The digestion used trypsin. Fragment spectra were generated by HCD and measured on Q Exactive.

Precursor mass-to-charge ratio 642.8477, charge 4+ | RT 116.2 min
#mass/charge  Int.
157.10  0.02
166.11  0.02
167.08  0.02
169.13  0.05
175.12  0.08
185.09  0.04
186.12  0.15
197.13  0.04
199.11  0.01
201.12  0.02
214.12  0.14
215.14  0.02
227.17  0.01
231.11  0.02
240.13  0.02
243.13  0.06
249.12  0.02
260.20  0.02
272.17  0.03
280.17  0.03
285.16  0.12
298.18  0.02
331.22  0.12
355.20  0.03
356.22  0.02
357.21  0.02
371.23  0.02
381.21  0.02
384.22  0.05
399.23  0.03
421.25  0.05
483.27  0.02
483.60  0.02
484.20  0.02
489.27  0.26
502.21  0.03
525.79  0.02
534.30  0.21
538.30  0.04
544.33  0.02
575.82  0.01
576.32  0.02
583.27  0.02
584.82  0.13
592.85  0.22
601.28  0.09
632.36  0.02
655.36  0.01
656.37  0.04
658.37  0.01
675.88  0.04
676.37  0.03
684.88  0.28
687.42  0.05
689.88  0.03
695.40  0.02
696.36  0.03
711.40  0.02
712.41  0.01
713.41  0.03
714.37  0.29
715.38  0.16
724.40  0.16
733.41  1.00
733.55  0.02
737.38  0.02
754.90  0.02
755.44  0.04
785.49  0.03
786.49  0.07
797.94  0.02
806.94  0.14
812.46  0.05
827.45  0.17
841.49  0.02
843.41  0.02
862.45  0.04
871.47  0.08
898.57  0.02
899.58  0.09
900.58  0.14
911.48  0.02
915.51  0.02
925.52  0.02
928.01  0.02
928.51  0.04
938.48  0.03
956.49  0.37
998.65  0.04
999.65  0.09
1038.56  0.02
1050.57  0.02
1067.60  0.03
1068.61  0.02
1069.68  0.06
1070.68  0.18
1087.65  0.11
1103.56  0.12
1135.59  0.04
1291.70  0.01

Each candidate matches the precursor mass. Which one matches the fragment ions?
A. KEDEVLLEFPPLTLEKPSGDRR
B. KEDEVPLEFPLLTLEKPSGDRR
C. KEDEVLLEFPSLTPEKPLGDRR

The answer is C. Matched b and y fragment ions: 16 for A, 5 for B and 23 for C.

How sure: 0.99
Ion assignments:
internal PS-CO 157.10
y2++ 166.11
internal PS-H2O 167.08
y1 175.12
internal PS 185.09
internal LT-H2O 197.13
internal TP 199.11
internal SL 201.12
internal LT 215.14
internal LL 227.17
b2-H2O 240.13
y4-H2O++ 243.13
internal PSL-H2O 280.17
internal PSL 298.18
y2 331.22
internal PEK 355.20
internal LLE 356.22
y6++ 357.21
internal PSLT 399.23
y7++ 421.25
b4-H2O 484.20
y13+++ 489.27
b4 502.21
y9-NH3++ 525.79
y9++ 534.30
y14+++ 538.30
y10-H2O++ 575.82
b5-H2O 583.27
y10++ 584.82
b5 601.28
y11-H2O++ 632.36
y12-H2O++ 675.88
y12-NH3++ 676.37
y12++ 684.88
y6-H2O 695.40
b6-H2O 696.36
y6 713.41
b6 714.37
y13-H2O++ 724.40
y13++ 733.41
y14-H2O++ 797.94
y14++ 806.94
b7 827.45
y7 841.49
y15-H2O++ 862.45
y15++ 871.47
y16++ 928.01
y16++ iso1 928.51
b8-H2O 938.48
b8 956.49
y9-NH3 1050.57
y9 1067.60
b9 1103.56
Further peaks fit a co-eluting peptide: NVAVIVAQQVLK/2 at m/z 641.40, with b2 214.12, y2 260.20, b3 285.16, b4 384.22, y7 785.49, y8 898.57